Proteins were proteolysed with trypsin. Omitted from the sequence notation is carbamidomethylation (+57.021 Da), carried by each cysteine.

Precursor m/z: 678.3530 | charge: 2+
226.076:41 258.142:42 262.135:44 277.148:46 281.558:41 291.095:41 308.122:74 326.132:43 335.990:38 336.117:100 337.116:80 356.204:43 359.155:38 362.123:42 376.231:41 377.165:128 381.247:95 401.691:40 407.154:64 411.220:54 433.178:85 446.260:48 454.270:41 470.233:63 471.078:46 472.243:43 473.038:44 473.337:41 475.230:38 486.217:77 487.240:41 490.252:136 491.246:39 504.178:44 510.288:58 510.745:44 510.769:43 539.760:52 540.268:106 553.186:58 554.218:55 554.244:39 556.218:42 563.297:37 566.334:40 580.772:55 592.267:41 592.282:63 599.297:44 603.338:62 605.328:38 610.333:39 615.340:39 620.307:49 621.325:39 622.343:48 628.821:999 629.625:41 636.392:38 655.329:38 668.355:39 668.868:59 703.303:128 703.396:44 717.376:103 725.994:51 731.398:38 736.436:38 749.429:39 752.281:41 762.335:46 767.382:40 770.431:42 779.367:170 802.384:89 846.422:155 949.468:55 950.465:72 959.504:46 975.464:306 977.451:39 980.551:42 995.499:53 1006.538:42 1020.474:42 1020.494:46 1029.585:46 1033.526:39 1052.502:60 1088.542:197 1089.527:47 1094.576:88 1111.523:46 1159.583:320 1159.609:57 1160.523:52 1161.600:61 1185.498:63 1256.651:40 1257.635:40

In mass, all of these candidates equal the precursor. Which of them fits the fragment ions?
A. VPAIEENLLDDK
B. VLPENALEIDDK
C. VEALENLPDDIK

Candidate A: VPAIEENLLDDK.

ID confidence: 0.99
Fragment ions:
262.135	y2
359.155	y3-H2O
377.165	y3
381.247	b4
472.243	y4-H2O
486.217	IEEN internal
490.252	y4
510.288	b5
540.268	PAIEE internal
603.338	y5
620.307	y11-NH3^2
621.325	b6-H2O
628.821	y11^2
717.376	y6
846.422	y7
975.464	y8
1088.542	y9
1094.576	b10
1159.583	y10
1256.651	y11